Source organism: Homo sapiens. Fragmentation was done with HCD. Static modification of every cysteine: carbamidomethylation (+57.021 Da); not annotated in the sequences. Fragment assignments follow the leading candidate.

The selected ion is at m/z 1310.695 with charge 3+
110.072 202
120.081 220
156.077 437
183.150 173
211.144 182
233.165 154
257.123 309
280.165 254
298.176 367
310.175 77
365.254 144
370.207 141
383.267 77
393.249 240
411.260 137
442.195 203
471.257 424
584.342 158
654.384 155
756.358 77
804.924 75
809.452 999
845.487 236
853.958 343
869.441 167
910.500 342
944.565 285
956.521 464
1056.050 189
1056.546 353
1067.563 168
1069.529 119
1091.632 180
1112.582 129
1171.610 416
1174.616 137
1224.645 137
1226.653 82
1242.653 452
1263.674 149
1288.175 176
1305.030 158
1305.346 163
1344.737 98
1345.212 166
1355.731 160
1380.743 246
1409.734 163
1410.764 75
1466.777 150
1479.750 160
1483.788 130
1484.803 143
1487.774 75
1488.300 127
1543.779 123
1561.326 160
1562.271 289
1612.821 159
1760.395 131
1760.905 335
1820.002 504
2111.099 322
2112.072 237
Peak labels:
156.08 y1
257.12 y2
370.21 y3
471.26 y4
584.34 y5
809.45 y8
956.52 y9
1171.61 y11
1242.65 y12
1355.73 y13
1483.79 y14
2111.10 y20
1056.05 y20^2
1112.58 y21^2
1760.40 y33^2
211.14 b2
298.18 b3
411.26 b4
845.49 b8
944.57 b9
1091.63 b10
1263.67 b12
1479.75 b14
853.96 b16^2
1820.00 b17
910.50 b17^2
1174.62 b22^2
1288.18 b24^2
1344.74 b25^2
1487.77 b28^2
1561.33 b29^2
1067.56 y10-17
1224.65 y12-18
1466.78 y14-17
280.17 b3-18
393.25 b4-18
183.15 a2
383.27 a4
1305.03 prec-17^3
442.20 int(PSQE)
110.07 Imm-H
120.08 Imm-F
1056.55 y20^2 M+1
1484.80 y14 M+1
1760.91 y33^2 M+1
Rank 1: PLSLPSLHVFGDTDKVIPSQESVQLASQFPGAITLTH
Estimated confidence: 99%
Matched intensity: 80%
Bond coverage: 22 of 36
Protein: Esterase OVCA2 (OVCA2, Q8WZ82)
Precursor neutral mass: 3929.063 Da